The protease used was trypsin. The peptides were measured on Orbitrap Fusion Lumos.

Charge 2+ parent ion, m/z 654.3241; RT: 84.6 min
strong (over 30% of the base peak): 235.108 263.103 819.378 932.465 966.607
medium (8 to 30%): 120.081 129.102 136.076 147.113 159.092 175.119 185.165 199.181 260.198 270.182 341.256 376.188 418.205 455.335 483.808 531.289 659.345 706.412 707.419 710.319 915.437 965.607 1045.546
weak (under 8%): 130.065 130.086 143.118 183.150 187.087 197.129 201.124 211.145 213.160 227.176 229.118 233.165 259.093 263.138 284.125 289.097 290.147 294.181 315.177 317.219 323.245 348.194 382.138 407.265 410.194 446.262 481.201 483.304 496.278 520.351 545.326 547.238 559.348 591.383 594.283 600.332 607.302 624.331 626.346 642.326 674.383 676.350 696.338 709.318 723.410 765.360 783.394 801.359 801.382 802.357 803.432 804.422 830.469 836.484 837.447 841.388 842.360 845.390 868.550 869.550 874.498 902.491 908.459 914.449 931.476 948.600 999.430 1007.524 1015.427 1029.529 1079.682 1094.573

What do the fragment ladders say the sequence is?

In neutral form, the 2+ precursor at m/z 654.3241 has a mass of 1306.634 Da.

y ions in order from the C-terminus, measured from water plus a proton (19.018):
y1 175.119: +156.101 = R
y2 290.147: +115.028 = D
y3 418.205: +128.058 = Q
y4 531.289: +113.084 = L/I
y5 659.345: +128.056 = Q
y6 819.378: +160.033 = C(+57.02)
y7 932.465: +113.087 = L/I
y8 1045.546: +113.081 = L/I
Remainder from the last y ion to MH+: 262.09 = a gap, perhaps D + F, or M + M

From a start of one proton (1.007), the b ions read from the N-terminal end:
b2 263.103: +262.096 = a gap, perhaps D + F, or M + M
b3 376.188: +113.085 = L/I

What the steps support is <gap 262.096>LLC[Carbamidomethyl]QLQDR; they leave the rest open. Each L may be isoleucine.

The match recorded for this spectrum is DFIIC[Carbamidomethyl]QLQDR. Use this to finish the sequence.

DF accounts for the 262.096 gap (calc. 262.095).
Calculated mass 1306.634 Da; observed 1306.634 Da.

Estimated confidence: confident
Peak annotations:
120.081	immonium F
175.119	y1
199.181	internal-II-CO
227.176	internal-II
235.108	a2
263.103	b2
289.097	internal-C[Carbamidomethyl]Q
290.147	y2
348.194	a3
376.188	b3
410.194	y6 2+
418.205	y3
531.289	y4
642.326	y5-NH3
659.345	y5
802.357	y6-NH3
819.378	y6
914.449	y7-H2O
915.437	y7-NH3
932.465	y7
1045.546	y8
Further peaks fit a co-eluting peptide: LDVHEDMWQEEVEGLK (3+), giving y1 147.113, b2 229.118, y2 260.198, y3 317.219, y4 446.262, b6 709.318, y8 931.476